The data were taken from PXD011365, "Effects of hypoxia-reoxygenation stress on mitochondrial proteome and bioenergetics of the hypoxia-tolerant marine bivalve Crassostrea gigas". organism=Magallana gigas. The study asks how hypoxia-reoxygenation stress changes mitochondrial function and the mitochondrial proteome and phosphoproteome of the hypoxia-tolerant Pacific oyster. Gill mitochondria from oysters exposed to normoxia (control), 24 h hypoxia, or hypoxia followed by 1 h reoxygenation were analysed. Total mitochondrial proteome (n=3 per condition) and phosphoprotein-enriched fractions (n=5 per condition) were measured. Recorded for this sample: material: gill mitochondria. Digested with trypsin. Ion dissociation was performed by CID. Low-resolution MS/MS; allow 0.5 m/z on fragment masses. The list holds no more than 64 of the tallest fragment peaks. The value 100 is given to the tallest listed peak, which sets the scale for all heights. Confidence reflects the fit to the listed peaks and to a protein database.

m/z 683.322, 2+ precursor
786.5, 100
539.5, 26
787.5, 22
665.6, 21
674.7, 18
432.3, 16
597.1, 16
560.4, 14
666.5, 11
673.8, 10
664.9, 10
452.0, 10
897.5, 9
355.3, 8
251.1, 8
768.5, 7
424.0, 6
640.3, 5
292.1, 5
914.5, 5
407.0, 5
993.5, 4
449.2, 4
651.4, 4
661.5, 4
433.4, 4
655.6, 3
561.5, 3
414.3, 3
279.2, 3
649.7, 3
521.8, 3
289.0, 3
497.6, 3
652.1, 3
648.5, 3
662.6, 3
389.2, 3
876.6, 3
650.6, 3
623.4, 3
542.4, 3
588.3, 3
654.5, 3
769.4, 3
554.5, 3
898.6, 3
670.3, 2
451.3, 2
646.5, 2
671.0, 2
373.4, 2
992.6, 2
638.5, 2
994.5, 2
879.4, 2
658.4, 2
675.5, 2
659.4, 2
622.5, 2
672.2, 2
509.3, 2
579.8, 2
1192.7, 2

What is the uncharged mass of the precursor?
Taking the proton mass 1.00728 off the m/z and then multiplying by 2 gives 1364.629 Da.

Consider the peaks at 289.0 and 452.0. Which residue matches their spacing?
The observed gap, 163.0, agrees with the residue mass of tyrosine (Y), 163.1.

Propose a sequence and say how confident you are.
[Acetyl]-MDYQPEKPSTK
Match probability: 0.99

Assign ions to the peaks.
* 289.0 = b2
* 414.3 = y4-H2O
* 432.3 = y4
* 433.4 = y4 isotope
* 452.0 = b3
* 539.5 = y9++
* 542.4 = y5-H2O
* 560.4 = y5
* 561.5 = y5 isotope
* 597.1 = y10++
* 768.5 = y7-H2O
* 786.5 = y7
* 787.5 = y7 isotope
* 897.5 = y8-NH3
* 898.6 = y8-NH3 isotope
* 914.5 = y8

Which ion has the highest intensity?
It is y7 at m/z 786.5: the last 7 residues (PEKPSTK), charge 1+.